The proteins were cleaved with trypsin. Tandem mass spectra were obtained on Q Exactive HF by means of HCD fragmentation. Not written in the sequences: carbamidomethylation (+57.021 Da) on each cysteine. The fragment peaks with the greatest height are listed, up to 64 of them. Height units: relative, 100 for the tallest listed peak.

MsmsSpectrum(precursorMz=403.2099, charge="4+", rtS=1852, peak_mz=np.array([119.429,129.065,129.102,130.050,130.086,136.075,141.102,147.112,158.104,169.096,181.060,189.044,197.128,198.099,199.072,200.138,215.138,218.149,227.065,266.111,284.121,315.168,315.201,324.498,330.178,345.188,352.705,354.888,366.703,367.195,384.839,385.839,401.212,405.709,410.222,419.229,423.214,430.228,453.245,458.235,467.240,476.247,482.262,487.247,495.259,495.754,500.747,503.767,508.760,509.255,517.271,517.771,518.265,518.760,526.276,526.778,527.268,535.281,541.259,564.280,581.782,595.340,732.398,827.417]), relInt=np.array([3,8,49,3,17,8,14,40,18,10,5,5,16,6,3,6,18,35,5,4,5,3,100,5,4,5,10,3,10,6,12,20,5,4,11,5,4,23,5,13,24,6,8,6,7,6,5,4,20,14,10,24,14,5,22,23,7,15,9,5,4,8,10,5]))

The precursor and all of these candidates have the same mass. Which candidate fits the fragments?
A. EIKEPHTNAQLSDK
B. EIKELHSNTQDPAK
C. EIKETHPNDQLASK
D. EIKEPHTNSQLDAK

B
How many b and y ions match? 1 for A, 7 for B, 1 for C and 3 for D.

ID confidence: confident, 99%
Peak labels: 129.102 = y1-H2O; 130.086 = y1-NH3; 141.102 = internal PA-CO; 147.112 = y1; 158.104 = y3²⁺; 169.096 = internal PA; 200.138 = y2-H2O; 215.138 = a2; 218.149 = y2; 284.121 = internal DPA; 315.201 = y3; 366.703 = b6-H2O²⁺; 367.195 = b6-NH3²⁺; 410.222 = b7-H2O²⁺; 419.229 = b7²⁺; 430.228 = y4; 467.240 = b8-H2O²⁺; 476.247 = b8²⁺; 482.262 = b4-H2O; 541.259 = y5-NH3; 595.340 = b5-H2O; 732.398 = b6-H2O